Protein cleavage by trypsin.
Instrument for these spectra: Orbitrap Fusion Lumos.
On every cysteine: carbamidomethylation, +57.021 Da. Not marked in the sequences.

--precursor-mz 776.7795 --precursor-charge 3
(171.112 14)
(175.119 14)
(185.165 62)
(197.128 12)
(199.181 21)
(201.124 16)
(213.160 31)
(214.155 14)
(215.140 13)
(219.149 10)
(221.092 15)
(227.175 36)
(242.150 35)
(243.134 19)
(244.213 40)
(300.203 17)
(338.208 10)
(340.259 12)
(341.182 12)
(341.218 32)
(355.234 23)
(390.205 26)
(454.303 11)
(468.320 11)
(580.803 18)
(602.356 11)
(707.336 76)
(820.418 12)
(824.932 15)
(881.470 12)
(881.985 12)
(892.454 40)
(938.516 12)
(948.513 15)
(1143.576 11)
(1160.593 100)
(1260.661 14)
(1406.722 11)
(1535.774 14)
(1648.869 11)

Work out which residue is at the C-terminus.
Lysine (K).

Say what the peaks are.
707.336: y6; 820.418: y7 +L; 948.513: y8 +K; 1160.593: y10 +PD; 580.803: y10++; 1406.722: y12 +FV; 1535.774: y13 +E; 1648.869: y14 +L; 824.932: y14++; 881.470: y15++ +I; 213.160: b2 +VL; 341.218: b3 +Q; 454.303: b4 +L; 1143.576: y10-NH3; 185.165: a2; 197.128: VP internal; 199.181: LL-CO internal; 214.155: LQ-CO internal; 215.140: LE-CO internal; 227.175: LL internal; 242.150: LQ internal; 243.134: LE internal; 340.259: LLI internal; 341.182: PDK internal; 355.234: LQL internal; 390.205: LEF internal; 468.320: LQLL internal

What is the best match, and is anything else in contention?
VLQLLILEFVPDKLPSFNDK
Confidence: 99%

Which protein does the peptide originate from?
MutT/nudix family protein (EHI_098250, C4LXA8), residues 20 to 39.

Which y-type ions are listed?
y6, y7, y8, y10, y12, y13, y14 and y15.

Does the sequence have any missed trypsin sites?
missed=1; after K13.

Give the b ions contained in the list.
b2, b3 and b4.